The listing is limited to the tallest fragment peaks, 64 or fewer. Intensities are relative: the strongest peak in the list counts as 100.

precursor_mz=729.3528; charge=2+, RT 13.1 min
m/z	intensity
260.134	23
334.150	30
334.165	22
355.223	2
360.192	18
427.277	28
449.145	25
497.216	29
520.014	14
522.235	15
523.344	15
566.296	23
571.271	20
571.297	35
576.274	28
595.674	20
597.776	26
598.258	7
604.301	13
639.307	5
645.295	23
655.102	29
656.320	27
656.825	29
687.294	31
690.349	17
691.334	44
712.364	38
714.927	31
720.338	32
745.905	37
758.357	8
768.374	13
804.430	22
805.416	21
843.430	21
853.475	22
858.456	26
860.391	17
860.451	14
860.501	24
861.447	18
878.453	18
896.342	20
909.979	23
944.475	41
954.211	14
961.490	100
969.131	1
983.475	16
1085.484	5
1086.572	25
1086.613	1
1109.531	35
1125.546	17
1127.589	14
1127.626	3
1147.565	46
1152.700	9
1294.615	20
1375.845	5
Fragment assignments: 690.349 y6; 860.451 y8; 961.490 y9; 1147.565 y10; 497.216 b3; 598.258 b4; 768.374 b6; 843.430 y8-NH3; 944.475 y9-NH3; 639.307 y11-NH3²⁺; 720.338 precursor-H2O²⁺
Call: YFWTGLSDVQNK
Conf.: strong
Modified residues: none
Formula: C68H96N16O20
Monoisotopic mass: 1456.6987 Da
Precursor error: -5.2 ppm
Explained intensity: 24%
Cleavages seen: 4 of 11
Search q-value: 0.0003
Observed mass: 1456.691 Da

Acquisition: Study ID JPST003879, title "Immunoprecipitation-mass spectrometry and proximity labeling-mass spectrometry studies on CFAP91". Organism: Mus musculus. Conditions of this sample: method: nanoLC-MS/MS, timsTOF Pro. Digested with trypsin.